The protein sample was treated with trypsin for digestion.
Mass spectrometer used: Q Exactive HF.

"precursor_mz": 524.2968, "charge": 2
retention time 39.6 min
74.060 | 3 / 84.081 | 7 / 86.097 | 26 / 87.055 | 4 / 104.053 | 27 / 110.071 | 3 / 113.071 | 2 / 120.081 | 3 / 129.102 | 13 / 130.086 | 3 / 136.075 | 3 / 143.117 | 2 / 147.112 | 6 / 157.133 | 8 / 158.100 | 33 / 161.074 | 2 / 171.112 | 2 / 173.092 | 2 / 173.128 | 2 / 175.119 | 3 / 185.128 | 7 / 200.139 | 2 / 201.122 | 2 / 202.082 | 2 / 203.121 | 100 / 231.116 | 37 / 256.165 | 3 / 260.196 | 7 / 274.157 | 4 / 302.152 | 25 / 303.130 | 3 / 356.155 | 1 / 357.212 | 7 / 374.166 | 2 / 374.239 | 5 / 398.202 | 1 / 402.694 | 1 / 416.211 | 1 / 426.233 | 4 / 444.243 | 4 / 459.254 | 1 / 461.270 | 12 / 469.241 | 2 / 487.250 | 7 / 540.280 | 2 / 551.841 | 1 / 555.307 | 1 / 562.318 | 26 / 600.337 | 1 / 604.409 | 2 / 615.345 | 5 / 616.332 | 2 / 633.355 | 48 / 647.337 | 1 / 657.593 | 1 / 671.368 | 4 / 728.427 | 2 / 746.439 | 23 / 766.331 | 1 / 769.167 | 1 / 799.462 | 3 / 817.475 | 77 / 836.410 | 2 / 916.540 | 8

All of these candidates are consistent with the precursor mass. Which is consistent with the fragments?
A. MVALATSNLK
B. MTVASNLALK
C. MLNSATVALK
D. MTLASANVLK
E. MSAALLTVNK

A: MVALATSNLK.

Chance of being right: 0.99
Interpreted peaks: imm. T (74.060); imm. K-NH3 (84.081); imm. L/I (86.097); imm. N (87.055); imm. M (104.053); y(1)-H2O (129.102); y(1)-NH3 (130.086); internal VA-CO (143.117); y(1) (147.112); internal AL-CO (157.133); internal VA (171.112); internal AT (173.092); internal AL (185.128); internal SN (202.082); a(2) (203.121); b(2) (231.116); internal ALA (256.165); y(2) (260.196); a(3) (274.157); b(3) (302.152); internal TSN (303.130); y(3)-NH3 (357.212); internal ATSN (374.166); y(3) (374.239); internal TSNL (416.211); y(4)-NH3 (444.243); y(4) (461.270); y(5) (562.318); y(6)-H2O (615.345); y(6)-NH3 (616.332); y(6) (633.355); y(7)-H2O (728.427); y(7) (746.439); y(8)-H2O (799.462); y(8) (817.475); y(9) (916.540)